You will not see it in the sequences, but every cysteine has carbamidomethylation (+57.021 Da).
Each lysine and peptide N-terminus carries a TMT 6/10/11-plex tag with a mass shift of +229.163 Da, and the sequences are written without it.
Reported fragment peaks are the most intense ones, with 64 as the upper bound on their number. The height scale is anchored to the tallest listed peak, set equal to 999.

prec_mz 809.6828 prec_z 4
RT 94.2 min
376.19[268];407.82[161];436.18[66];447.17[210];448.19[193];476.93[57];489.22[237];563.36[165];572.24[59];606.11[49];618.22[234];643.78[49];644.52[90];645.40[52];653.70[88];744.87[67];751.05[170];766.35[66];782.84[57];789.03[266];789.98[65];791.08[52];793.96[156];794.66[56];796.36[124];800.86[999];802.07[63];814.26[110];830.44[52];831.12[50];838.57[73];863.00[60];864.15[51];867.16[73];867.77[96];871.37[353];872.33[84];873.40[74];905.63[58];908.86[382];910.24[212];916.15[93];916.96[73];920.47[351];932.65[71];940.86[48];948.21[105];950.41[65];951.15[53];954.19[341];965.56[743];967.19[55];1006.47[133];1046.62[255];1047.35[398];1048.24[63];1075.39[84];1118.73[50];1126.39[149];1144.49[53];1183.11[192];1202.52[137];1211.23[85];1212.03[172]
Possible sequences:
  SSFVCVILSHGDEGVIYGTNGPVELK, high
Modifications: only the fixed ones; Monoisotopic mass: 3234.7000 Da; Mass error: +0.6 ppm; Intensity explained: 45%
Ion assignments: 376.19 is y1+, 489.22 is y2+, 618.22 is y3+, 814.26 is y5+, 407.82 is y5++, 871.37 is y6+, 436.18 is y6++, 572.24 is y9++, 653.70 is y10++, 910.24 is y15++, 766.35 is b12++, 908.86 is b15++, 965.56 is b16++, 1047.35 is b17++, 1075.39 is b18++, 1183.11 is b20++, 1212.03 is b21++, 796.36 is y5-H2O+, 1202.52 is b21-H2O++, 1126.39 is b19++ or y9-NH3+, 872.33 is y6+ M+1

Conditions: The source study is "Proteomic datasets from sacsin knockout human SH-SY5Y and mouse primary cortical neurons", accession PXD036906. Species of origin: Mus musculus. Peptides were generated by digestion with trypsin. Method used for fragmentation: CID. Fragment m/z values are accurate only to about 0.5.